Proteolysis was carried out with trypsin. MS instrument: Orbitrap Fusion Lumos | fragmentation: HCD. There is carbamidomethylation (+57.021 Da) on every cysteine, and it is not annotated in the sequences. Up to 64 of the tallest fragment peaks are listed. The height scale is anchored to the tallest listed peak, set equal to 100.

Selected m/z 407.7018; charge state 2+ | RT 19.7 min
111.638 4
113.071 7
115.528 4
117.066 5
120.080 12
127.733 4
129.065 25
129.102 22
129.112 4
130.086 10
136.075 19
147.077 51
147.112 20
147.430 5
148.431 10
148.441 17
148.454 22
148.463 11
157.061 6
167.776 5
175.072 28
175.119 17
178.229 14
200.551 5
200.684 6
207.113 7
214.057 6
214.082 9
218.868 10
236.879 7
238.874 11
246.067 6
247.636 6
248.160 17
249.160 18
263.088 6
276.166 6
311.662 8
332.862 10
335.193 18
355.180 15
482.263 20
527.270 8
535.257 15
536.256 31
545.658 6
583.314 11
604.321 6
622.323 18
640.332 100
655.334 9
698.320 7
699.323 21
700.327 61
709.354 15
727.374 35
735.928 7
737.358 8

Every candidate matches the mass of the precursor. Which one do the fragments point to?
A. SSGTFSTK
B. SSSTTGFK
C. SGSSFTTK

Pick A, SSGTFSTK.

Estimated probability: 0.99
Fragment ions:
y6: 640.33
a2: 147.08
y7: 727.37
b2: 175.07
y1-H2O: 129.10
y4: 482.26
y1: 147.11
y6-H2O: 622.32
y3: 335.19
y2: 248.16
y7-H2O²⁺: 355.18
y7-H2O: 709.35
F immonium: 120.08
y5: 583.31
y1-NH3: 130.09
b3-H2O: 214.08
y6-H2O²⁺: 311.66
b2-H2O: 157.06